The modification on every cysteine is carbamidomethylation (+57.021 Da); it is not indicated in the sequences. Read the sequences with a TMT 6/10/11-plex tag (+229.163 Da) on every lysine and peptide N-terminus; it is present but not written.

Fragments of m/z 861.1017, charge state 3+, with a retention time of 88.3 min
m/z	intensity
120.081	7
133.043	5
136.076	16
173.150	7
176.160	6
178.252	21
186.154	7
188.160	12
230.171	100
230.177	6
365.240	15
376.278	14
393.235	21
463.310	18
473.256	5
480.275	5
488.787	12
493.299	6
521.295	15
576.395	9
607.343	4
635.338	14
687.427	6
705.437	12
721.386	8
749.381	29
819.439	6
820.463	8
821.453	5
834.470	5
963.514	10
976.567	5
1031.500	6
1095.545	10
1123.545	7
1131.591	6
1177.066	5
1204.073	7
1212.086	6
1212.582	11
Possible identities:
#1 YQNNLTCYFGDRDELSK - high, 99%
Calculated monoisotopic mass: 2580.2684 Da
Precursor error: +5.7 ppm
Share of listed intensity explained: 76%
Bonds covered: 12 of 16
Protein match: Uncharacterized protein (Dhaf_0102, B8FY66)
Taxon: Desulfitobacterium hafniense
Measured neutral mass: 2580.283 Da
Fragment annotation: 120.081 -> imm F; 133.043 -> imm C(cam); 136.076 -> imm Y; 230.171 -> cleaved tag; 365.240 -> a_1; 376.278 -> y_1; 393.235 -> b_1; 463.310 -> y_2; 480.275 -> y_6-NH3²⁺; 488.787 -> y_6²⁺; 493.299 -> a_2; 521.295 -> b_2; 576.395 -> y_3; 607.343 -> a_3; 635.338 -> b_3; 687.427 -> y_4-H2O; 705.437 -> y_4; 721.386 -> a_4; 749.381 -> b_4; 820.463 -> y_5; 963.514 -> b_6; 976.567 -> y_6; 1095.545 -> a_7; 1123.545 -> b_7; 1131.591 -> y_8-NH3

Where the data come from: The sample was sourced from Desulfitobacterium hafniense DCB-2. Digestion was done with trypsin. Instrument and fragmentation method: Orbitrap Fusion Lumos, HCD.